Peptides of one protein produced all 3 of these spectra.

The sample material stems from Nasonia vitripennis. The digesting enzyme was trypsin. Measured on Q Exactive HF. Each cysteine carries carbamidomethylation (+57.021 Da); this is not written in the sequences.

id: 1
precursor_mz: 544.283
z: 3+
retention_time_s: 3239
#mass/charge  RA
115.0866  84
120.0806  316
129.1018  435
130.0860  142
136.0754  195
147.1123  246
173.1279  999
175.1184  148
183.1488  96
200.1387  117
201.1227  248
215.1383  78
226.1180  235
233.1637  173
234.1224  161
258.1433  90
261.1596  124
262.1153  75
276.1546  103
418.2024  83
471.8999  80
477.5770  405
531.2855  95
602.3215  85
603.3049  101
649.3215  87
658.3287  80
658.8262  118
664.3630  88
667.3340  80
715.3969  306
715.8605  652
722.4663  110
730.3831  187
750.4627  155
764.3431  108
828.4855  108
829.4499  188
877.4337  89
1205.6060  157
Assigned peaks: y1 147.1123, y2 276.1546, y5 649.3215, y6 764.3431, y7 877.4337, y10 1205.6060, y10(2+) 603.3049, y11(2+) 667.3340, y12(2+) 715.8605, y12(3+) 477.5770, b2 201.1227, y1-H2O 129.1018, y1-NH3 130.0860, y2-H2O 258.1433, y11-H2O(2+) 658.3287, y11-NH3(2+) 658.8262, a2 173.1279, int PQ 226.1180
Rank 1: TVPQAEKLDEMLEK, firm, 99%

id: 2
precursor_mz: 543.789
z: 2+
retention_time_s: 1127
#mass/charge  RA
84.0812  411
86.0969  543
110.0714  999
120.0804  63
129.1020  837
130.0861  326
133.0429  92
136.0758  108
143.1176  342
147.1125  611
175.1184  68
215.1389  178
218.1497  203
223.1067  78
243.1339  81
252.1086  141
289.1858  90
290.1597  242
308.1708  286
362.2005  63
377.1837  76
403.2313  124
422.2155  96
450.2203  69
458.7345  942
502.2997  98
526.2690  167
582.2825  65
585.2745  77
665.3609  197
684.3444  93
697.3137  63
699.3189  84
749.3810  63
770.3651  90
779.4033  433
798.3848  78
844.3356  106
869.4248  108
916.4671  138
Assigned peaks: y1 147.1125, y2 218.1497, y3 289.1858, y4 403.2313, y5 502.2997, y6 665.3609, y7 779.4033, y8 916.4671, y8(2+) 458.7345, b3 308.1708, b4 422.2155, b5 585.2745, b6 684.3444, b7 798.3848, b8 869.4248, y1-H2O 129.1020, y1-NH3 130.0861, y8-NH3(2+) 450.2203, b3-H2O 290.1597, a2 143.1176, int HN 252.1086, int NYV 377.1837, imm(K-NH3) 84.0812, imm(L/I) 86.0969, imm(H) 110.0714, imm(Y) 136.0758
Rank 1: GIHNYVNAAK, firm, 99%

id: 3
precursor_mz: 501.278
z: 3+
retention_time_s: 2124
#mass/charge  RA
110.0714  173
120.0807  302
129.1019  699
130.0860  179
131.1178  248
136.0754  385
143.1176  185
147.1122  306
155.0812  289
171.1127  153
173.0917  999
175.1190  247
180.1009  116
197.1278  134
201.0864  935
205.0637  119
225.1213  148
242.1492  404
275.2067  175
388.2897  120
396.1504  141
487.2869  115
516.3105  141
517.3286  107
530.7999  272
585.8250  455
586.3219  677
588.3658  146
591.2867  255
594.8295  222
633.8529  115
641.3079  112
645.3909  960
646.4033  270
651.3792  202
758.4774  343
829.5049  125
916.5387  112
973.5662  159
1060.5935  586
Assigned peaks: y1 147.1122, y2 275.2067, y3 388.2897, y4 517.3286, y5 588.3658, y6 645.3909, y7 758.4774, y8 829.5049, y9 916.5387, y10 973.5662, y10(2+) 487.2869, y11 1060.5935, y11(2+) 530.7999, y12(2+) 594.8295, y13(2+) 651.3792, b2 201.0864, y1-H2O 129.1019, y1-NH3 130.0860, y12-H2O(2+) 585.8250, y12-NH3(2+) 586.3219, a2 173.0917, int LG-CO 143.1176, int LG 171.1127, int IQ 242.1492
Rank 1: AEIQSGSALGAELKK, firm, 99%

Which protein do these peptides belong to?
Adenylate kinase (100123971, A0A7M7GCY1).

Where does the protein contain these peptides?
AEIQSGSALGAELKK (56-70), TVPQAEKLDEMLEK (108-121), GIHNYVNAAK (209-218).

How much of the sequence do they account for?
Residues covered: 39; residues in the protein: 249; coverage: 16%.